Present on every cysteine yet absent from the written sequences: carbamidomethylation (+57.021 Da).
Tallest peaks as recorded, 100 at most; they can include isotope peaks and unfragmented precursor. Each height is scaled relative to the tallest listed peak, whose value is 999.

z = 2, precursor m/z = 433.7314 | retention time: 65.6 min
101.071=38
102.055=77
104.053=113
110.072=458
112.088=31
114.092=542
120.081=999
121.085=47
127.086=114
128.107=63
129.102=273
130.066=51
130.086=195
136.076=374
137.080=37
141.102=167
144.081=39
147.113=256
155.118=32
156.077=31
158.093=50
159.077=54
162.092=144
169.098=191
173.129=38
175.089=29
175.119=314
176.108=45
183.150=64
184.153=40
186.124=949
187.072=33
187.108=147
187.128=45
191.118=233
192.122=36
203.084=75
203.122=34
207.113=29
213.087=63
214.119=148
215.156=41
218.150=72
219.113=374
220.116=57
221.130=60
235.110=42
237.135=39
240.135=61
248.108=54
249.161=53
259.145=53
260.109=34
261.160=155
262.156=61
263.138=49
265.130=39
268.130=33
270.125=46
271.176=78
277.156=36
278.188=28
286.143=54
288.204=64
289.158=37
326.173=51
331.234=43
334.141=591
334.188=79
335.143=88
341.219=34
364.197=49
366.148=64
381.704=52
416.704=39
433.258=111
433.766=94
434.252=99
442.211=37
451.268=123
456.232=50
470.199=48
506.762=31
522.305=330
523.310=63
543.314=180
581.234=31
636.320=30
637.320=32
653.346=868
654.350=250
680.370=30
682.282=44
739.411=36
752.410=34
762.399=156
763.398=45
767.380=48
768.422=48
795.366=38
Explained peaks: 175.119: y1+ | 288.204: y2+ | 451.268: y3+ | 522.305: y4+ | 653.346: y5+ | 752.410: y6+ | 214.119: b2+ | 158.093: y1-NH3+ | 271.176: y2-NH3+ | 433.258: y3-H2O+ | 636.320: y5-NH3+ | 186.124: a2+ | 366.148: internal-MAY | 104.053: immonium M | 112.088: immonium R-NH3 | 136.076: immonium Y | 137.080: immonium Y isotope | 187.128: a2+ isotope | 523.310: y4+ isotope | 654.350: y5+ isotope
Peptide call: NVMAYLR - 99%
Modified residues: none
Chemical formula: C38H63N11O10S
Calculated mass: 865.4480 Da
Precursor error: +0.3 ppm
Intensity explained: 33%
Residues whose order the peaks leave open: none

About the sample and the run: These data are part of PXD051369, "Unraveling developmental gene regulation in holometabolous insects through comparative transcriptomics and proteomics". The specimen is from Bombyx mori. Experimental condition: material: whole animal; time: pupa, day 3 post-pupation; stage: pupa. Proteins were cut into peptides with trypsin. Measured on Orbitrap Exploris 480 (HCD).